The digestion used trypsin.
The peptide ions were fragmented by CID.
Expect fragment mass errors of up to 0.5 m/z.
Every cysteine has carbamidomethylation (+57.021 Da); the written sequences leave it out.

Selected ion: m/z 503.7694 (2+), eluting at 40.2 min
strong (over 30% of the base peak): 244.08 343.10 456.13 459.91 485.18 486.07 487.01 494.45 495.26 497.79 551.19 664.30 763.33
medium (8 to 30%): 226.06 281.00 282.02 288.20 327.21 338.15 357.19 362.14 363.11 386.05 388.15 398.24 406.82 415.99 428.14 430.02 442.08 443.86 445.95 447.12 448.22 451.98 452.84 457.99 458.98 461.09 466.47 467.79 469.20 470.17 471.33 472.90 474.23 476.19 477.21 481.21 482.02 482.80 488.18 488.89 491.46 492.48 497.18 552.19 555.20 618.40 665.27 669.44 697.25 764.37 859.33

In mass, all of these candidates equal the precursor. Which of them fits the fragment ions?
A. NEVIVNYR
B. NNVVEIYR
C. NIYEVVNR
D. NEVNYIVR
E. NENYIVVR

The answer is A. Matched b and y ions by option: 11 for A, 3 for B, 4 for C, 5 for D and 4 for E.

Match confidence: 0.99
Interpreted peaks:
226.06 b2-H2O
244.08 b2
338.15 y2
343.10 b3
456.13 b4
494.45 parent-H2O++
551.19 y4
552.19 y4 iso1
555.20 b5
664.30 y5
665.27 y5 iso1
763.33 y6
764.37 y6 iso1